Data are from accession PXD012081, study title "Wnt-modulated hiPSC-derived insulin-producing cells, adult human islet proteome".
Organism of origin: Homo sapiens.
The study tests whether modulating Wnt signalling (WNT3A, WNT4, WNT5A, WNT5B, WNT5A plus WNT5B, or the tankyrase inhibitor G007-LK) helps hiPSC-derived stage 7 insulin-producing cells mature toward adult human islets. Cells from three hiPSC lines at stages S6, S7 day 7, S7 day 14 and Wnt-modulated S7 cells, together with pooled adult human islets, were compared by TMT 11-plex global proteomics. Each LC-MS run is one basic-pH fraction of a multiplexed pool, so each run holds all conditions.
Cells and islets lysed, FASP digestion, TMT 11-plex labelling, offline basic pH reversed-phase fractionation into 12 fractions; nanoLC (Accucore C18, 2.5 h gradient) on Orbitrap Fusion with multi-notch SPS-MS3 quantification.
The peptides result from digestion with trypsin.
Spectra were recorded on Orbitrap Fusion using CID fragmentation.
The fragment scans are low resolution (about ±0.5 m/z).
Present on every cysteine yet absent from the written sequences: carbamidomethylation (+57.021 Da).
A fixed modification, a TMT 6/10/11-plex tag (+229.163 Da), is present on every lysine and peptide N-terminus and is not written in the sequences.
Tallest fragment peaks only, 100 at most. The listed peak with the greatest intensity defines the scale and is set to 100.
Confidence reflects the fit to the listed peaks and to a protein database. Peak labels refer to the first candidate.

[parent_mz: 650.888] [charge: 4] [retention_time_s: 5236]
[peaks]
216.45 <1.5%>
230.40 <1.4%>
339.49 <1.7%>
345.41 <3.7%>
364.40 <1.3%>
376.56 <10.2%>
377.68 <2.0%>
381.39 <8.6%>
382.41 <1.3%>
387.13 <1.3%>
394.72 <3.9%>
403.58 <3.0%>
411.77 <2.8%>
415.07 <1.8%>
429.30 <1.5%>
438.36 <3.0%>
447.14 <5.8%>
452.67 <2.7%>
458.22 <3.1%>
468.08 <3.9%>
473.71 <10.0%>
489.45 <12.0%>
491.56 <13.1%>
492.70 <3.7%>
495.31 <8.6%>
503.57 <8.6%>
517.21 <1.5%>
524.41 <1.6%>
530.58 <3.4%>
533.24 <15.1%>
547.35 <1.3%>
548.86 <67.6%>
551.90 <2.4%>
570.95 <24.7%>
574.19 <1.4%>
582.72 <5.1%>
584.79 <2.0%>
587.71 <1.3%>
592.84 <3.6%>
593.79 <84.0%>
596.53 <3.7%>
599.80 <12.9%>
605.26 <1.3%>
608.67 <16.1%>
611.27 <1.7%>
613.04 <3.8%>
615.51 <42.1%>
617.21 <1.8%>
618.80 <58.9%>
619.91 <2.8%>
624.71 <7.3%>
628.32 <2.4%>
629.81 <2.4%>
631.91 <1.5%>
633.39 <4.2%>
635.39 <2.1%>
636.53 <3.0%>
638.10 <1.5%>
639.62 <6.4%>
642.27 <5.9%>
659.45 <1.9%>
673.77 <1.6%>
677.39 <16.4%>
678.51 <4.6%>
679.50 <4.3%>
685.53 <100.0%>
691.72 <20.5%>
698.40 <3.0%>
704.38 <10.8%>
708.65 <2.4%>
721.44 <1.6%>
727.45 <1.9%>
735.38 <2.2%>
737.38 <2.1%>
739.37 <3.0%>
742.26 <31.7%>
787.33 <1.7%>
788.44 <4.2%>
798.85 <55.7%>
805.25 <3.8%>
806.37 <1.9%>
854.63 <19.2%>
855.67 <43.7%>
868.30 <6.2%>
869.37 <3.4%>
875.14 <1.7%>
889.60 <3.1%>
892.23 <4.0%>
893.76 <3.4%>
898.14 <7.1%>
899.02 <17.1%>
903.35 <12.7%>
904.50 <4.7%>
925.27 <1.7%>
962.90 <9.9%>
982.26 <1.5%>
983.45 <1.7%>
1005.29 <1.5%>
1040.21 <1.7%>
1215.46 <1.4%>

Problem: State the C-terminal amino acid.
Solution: Lysine, K.

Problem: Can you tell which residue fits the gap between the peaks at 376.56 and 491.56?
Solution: The spacing comes out at 115.00. That corresponds to aspartate (D), residue mass 115.03.

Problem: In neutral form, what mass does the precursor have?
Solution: 2599.523 Da, obtained as 4 × (m/z − 1.00728).

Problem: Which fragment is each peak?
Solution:
376.56 → y1 +K
491.56 → y2 +D
677.39 → y4 +EG
403.58 → y5²⁺ +Q
503.57 → y7²⁺ +IS
708.65 → y11²⁺
593.79 → b7²⁺
742.26 → b10²⁺ +PTV
798.85 → b11²⁺ +I
899.02 → b13²⁺ +IS
962.90 → b14²⁺ +Q
530.58 → y3-H2O
377.68 → y1 isotope
492.70 → y2 isotope
678.51 → y4 isotope

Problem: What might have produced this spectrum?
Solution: QVGNVTKPTVIISQEGDK [99%]

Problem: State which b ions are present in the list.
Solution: b7, b10, b11, b13 and b14.